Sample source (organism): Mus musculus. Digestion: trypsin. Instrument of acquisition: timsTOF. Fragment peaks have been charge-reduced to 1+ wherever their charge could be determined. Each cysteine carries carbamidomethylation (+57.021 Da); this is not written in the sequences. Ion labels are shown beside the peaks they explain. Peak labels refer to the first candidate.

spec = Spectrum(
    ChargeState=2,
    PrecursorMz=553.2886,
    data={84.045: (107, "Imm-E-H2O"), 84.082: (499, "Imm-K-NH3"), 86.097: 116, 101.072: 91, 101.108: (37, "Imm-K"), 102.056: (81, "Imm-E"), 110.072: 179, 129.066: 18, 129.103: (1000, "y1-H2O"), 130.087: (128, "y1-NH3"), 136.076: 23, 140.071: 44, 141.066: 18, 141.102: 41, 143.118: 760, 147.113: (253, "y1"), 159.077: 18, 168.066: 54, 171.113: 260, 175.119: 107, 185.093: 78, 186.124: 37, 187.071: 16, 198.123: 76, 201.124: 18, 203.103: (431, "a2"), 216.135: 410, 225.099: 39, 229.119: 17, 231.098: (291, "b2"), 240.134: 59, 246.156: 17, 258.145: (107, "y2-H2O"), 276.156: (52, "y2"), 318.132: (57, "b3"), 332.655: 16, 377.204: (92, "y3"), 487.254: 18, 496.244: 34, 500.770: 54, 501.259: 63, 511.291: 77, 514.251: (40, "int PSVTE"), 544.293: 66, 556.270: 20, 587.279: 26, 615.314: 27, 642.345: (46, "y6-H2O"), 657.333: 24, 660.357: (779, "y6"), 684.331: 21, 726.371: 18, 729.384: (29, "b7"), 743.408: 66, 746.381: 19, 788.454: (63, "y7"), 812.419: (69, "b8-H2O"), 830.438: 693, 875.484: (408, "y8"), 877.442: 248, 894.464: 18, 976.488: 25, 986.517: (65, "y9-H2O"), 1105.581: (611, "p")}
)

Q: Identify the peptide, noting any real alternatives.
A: TESKPSVTEK
Reliability: 0.99

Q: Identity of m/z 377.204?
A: The annotation at m/z 377.204 is y3, which stands for the last 3 residues (TEK), charge 1+.

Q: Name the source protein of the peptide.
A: Microtubule-associated protein 1B (Map1b, P14873), residues 596 to 605.